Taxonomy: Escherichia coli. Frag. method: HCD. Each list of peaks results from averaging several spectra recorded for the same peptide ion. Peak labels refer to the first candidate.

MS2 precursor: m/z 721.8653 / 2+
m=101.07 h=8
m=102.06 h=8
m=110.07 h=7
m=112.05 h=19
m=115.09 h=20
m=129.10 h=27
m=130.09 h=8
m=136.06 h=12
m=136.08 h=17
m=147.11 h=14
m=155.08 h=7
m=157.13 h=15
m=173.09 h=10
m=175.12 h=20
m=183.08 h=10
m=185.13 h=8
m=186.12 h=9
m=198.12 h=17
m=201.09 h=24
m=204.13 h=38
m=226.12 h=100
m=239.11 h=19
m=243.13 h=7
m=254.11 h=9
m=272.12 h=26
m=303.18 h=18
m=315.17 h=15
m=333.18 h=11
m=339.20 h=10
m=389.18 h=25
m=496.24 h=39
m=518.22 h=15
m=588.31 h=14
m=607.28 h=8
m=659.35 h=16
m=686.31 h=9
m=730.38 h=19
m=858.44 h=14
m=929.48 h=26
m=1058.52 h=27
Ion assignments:
175.12  y1
303.18  y2
588.31  y5
659.35  y6
730.38  y7
858.44  y8
929.48  y9
1058.52  y10
201.09  b2
272.12  b3
183.08  b2-H2O
254.11  b3-H2O
496.24  b5-H2O
102.06  a1
173.09  a2
101.07  Q immonium
First choice: EAAIEAQAAGVEQR (99%)
Mods: none
Formula: C59H99N19O23
Calculated monoisotopic mass: 1441.7161 Da
Protein: Fumarate reductase flavoprotein subunit (frdA, P00363)
Residues: 423-436
Residues whose order the peaks leave open: E1-A2, G10-E12